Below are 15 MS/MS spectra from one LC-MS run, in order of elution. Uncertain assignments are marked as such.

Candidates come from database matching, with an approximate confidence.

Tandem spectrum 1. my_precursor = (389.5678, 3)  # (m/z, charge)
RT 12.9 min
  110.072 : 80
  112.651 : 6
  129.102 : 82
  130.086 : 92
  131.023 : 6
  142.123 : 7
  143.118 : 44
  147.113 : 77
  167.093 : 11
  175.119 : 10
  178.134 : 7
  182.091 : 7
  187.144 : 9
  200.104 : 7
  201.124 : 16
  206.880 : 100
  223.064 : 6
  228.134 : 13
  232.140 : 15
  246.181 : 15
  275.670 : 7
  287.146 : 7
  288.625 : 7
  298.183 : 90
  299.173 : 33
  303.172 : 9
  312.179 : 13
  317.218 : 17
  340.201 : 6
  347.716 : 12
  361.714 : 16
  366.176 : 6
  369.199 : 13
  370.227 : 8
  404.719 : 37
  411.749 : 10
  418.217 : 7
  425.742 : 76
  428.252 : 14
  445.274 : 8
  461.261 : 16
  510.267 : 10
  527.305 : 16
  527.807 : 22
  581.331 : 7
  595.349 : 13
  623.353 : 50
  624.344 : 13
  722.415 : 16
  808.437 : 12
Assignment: GSHGKIVELVK 0.50; something unlisted 0.50
Annotation: 110.072 [imm. H] | 129.102 [y1-H2O] | 130.086 [y1-NH3] | 147.113 [y1] | 246.181 [y2] | 340.201 [b7++] | 404.719 [b8++] | 461.261 [b9++] | 808.437 [b8]

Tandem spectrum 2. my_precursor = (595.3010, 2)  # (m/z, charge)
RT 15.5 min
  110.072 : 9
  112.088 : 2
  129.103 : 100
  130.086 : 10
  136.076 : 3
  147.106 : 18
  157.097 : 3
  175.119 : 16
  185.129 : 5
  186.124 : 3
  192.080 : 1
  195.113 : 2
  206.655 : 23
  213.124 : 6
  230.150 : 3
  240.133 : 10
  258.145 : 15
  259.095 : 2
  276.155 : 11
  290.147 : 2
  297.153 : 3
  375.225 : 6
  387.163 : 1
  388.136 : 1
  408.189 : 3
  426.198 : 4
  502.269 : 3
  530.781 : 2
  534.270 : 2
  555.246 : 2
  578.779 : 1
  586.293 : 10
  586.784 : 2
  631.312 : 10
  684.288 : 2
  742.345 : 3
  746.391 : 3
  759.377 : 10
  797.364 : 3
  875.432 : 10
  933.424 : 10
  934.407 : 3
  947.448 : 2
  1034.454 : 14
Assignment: no confident match

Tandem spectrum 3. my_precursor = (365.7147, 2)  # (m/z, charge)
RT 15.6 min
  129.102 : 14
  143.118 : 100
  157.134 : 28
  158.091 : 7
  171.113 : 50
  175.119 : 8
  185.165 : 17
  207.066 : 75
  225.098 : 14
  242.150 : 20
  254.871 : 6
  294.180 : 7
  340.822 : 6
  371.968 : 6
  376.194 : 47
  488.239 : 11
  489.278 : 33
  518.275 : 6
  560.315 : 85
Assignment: AVAIGSGR 0.85; something unlisted 0.15
Calculated mass: 729.4133 Da
Intensity explained: 65%
Annotation: 143.118 [a2] | 158.091 [y1-NH3] | 171.113 [b2] | 175.119 [y1] | 242.150 [b3] | 376.194 [y4] | 489.278 [y5] | 560.315 [y6]

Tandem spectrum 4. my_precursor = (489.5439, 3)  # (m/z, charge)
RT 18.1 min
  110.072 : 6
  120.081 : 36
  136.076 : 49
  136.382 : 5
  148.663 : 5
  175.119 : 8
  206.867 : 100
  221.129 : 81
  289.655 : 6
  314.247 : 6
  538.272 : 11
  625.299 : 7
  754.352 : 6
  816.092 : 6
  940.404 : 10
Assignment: TFYDGEESPHER 0.90
Calculated mass: 1465.6110 Da
Intensity explained: 63%
Annotation: 110.072 [imm. H] | 120.081 [imm. F] | 136.076 [imm. Y] | 175.119 [y1] | 221.129 [a2] | 538.272 [y4] | 625.299 [y5] | 754.352 [y6] | 940.404 [y8]

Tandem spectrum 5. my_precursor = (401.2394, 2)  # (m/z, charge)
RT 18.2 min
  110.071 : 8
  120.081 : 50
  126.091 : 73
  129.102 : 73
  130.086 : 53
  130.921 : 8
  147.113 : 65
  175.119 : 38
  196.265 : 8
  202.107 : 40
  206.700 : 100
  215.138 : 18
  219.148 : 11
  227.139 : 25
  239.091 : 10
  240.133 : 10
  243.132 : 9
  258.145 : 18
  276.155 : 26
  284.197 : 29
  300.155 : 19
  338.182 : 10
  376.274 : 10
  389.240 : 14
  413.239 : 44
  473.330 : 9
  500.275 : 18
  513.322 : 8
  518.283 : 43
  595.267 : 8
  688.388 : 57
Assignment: no reliable match

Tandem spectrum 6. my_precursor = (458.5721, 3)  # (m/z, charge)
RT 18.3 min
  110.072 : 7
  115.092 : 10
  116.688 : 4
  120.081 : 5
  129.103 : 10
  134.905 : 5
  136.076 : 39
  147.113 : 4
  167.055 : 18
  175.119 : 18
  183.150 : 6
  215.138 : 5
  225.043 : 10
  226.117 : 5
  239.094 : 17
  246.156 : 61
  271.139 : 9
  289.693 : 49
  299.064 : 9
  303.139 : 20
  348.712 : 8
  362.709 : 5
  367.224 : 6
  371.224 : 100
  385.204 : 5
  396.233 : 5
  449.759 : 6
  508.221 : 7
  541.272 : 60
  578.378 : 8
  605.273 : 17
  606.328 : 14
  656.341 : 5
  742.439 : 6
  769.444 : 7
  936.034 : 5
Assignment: no peptide assigned

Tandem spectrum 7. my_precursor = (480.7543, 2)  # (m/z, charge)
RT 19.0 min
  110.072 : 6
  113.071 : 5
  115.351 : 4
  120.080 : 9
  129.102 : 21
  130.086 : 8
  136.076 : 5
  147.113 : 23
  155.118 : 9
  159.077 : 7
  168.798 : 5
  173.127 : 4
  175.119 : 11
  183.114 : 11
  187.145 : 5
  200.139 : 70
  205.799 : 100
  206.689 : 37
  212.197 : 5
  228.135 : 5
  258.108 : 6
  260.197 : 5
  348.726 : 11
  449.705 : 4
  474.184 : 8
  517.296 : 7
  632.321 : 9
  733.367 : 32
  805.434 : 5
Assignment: NLTDEQIK 0.95
Calculated mass: 959.4924 Da
Intensity explained: 43%
Annotation: 129.102 [y1-H2O] | 130.086 [y1-NH3] | 147.113 [y1] | 200.139 [a2] | 228.135 [b2] | 260.197 [y2] | 474.184 [int. TDEQ] | 517.296 [y4] | 632.321 [y5] | 733.367 [y6]

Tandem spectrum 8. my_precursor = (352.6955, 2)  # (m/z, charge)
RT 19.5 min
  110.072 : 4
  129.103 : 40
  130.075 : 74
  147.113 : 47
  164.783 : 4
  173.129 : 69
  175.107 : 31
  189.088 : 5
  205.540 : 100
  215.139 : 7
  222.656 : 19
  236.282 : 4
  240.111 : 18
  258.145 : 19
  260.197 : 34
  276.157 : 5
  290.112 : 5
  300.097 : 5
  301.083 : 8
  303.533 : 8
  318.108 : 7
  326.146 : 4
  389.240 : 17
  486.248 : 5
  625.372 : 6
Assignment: none found

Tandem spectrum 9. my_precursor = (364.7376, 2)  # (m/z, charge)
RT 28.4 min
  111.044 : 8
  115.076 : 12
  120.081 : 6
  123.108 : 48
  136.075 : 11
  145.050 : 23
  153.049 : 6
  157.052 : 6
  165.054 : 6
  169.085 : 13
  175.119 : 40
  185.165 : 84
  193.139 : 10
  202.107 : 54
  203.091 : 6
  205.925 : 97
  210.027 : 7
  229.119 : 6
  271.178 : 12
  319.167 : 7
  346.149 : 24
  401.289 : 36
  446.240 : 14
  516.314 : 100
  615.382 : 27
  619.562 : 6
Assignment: no peptide assigned

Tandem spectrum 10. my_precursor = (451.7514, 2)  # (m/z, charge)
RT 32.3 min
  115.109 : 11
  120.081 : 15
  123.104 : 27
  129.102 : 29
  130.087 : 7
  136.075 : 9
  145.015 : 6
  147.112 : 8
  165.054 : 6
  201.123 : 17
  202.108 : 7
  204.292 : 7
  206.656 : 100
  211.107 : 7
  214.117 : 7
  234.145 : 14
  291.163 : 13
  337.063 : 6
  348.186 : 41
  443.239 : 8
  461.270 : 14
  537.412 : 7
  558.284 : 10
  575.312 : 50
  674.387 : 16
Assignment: VENIVNSK 0.85; something unlisted 0.15
Calculated mass: 901.4869 Da
Intensity explained: 33%
Annotation: 129.102 [y1-H2O] | 130.087 [y1-NH3] | 147.112 [y1] | 201.123 [a2] | 211.107 [b2-H2O] | 234.145 [y2] | 348.186 [y3] | 443.239 [prec-NH3++] | 674.387 [y6]

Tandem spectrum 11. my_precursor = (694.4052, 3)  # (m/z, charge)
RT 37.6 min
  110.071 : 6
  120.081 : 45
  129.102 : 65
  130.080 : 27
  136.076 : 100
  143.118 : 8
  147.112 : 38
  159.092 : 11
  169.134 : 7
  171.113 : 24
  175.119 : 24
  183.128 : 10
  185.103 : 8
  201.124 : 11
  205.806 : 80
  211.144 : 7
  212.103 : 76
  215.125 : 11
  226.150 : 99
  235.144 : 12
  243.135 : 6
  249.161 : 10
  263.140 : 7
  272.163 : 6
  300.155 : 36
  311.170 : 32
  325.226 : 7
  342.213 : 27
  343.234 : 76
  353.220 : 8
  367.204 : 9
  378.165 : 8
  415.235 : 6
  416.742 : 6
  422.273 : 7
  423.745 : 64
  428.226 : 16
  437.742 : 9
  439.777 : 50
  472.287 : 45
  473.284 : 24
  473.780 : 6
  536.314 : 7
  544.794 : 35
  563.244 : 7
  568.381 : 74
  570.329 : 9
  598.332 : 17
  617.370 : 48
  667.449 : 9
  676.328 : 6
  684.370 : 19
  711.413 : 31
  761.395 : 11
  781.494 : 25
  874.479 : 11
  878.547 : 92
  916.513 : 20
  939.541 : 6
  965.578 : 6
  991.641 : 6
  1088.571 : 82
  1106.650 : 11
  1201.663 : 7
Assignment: KSTLRPYFLKNGIAVFAR 0.30; something unlisted 0.70
Annotation: 120.081 [imm. F] | 136.076 [imm. Y] | 159.092 [b3++] | 175.119 [y1] | 300.155 [b3-NH3] | 342.213 [b6++] | 415.235 [b7-NH3++] | 423.745 [b7++] | 536.314 [y10-NH3++] | 1106.650 [b9]

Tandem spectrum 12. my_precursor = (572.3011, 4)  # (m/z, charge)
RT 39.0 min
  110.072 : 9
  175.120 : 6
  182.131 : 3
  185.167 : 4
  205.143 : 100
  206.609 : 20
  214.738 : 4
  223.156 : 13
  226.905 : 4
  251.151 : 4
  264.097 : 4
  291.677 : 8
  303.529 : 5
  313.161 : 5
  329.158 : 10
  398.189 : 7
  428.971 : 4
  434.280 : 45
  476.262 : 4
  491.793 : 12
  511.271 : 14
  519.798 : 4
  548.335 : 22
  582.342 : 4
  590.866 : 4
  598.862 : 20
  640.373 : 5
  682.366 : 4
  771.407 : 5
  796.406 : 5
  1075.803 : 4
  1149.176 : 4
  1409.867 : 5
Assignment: no reliable match

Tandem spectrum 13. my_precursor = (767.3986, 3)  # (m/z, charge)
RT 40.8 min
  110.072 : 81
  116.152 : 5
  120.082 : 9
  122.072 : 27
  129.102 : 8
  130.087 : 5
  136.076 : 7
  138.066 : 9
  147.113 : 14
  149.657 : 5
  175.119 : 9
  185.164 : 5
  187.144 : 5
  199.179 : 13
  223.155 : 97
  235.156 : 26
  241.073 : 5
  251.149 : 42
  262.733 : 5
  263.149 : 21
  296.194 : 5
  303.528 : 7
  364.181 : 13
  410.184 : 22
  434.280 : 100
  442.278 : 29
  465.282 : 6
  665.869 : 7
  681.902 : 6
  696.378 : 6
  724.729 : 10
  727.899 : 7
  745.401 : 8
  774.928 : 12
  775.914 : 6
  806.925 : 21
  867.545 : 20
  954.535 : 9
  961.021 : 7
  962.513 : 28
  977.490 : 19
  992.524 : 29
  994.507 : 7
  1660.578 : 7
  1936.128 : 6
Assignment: no reliable match

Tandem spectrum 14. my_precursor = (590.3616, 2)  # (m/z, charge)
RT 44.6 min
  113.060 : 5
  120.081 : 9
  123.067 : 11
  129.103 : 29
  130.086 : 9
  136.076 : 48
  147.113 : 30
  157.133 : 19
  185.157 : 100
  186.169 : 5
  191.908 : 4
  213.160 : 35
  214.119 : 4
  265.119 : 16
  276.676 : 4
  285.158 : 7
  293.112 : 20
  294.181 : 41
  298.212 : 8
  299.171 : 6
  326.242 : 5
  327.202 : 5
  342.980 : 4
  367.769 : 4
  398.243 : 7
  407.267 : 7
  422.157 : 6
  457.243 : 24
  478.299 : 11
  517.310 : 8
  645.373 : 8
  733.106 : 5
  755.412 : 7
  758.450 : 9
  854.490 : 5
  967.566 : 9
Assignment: unassigned

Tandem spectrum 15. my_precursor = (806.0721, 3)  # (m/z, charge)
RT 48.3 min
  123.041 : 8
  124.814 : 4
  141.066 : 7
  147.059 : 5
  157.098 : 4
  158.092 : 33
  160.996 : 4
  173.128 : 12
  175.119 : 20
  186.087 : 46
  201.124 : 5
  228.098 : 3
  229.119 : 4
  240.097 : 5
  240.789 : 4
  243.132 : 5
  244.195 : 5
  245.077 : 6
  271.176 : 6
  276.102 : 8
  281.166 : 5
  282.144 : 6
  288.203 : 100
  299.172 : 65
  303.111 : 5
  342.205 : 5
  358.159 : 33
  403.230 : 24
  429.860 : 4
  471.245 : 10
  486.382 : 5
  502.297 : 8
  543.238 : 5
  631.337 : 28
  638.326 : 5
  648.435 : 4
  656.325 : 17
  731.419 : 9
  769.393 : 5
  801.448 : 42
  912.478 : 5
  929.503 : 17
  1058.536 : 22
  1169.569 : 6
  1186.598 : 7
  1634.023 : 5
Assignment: no reliable match

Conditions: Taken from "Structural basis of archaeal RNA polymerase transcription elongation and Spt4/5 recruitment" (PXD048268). In terms of species, the sample is from Pyrococcus furiosus. Conditions of this sample: material: His-tag affinity eluate from cell lysate; genotype: His-tagged rpoD (RNA polymerase subunit D); treatment: pulldown bait: His-tagged RNA polymerase; time: 12 hours growth; medium: half-strength SME with yeast extract, peptone, pyruvate; setting: 95 °C, anaerobic. Cleavage enzyme: trypsin. Instrument: Q Exactive HF.